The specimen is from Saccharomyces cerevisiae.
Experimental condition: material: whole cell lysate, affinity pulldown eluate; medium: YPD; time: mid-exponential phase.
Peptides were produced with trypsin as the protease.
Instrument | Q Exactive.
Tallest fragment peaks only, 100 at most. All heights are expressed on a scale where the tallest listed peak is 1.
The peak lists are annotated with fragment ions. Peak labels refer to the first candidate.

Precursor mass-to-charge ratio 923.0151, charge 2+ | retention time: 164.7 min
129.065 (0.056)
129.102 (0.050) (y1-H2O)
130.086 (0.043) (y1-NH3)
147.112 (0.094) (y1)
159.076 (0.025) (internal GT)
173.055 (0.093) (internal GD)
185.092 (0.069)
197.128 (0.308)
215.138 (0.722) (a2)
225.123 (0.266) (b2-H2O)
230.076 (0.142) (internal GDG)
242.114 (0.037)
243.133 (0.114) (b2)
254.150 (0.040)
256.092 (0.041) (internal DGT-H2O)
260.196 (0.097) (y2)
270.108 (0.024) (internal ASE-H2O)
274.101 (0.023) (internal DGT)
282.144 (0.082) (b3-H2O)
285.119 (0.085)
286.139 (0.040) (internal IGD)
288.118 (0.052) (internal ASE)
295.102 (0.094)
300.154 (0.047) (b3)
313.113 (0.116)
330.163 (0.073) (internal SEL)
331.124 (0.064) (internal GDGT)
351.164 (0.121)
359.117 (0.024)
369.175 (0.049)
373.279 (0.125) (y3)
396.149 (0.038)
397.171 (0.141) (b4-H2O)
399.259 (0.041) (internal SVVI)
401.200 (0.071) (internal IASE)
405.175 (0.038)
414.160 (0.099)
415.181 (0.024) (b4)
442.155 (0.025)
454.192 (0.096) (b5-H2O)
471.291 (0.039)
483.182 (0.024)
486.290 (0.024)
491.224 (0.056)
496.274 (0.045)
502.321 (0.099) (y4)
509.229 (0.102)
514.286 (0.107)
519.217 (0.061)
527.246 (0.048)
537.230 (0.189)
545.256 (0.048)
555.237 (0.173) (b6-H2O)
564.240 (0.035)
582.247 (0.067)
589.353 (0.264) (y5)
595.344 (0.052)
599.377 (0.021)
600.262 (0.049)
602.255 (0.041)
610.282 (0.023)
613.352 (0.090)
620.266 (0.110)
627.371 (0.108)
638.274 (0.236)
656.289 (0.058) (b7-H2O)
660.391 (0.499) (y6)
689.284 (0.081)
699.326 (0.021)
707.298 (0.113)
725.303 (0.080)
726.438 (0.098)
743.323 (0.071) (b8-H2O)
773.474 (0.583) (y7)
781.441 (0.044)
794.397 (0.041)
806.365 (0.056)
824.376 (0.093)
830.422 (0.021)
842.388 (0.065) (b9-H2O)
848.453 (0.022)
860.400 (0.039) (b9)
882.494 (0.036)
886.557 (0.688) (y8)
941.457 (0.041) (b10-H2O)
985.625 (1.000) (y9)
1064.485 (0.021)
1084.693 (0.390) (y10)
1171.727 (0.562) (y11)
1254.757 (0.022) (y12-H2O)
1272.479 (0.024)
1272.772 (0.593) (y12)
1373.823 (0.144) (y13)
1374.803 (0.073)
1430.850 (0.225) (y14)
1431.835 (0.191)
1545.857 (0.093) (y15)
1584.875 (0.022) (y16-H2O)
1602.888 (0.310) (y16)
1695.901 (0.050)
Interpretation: EIGDGTTSVVIIASELLK
Posterior probability: 99%
Molecular formula: C81H141N19O29; Monoisotopic mass: 1844.0143 Da; Precursor mass error: +0.8 ppm; Intensity explained: 69%; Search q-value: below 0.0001; From protein: T-complex protein 1 subunit alpha (TCP1, P12612); Position in protein: 93-110; Taxon: Saccharomyces cerevisiae; Observed mass: 1844.016 Da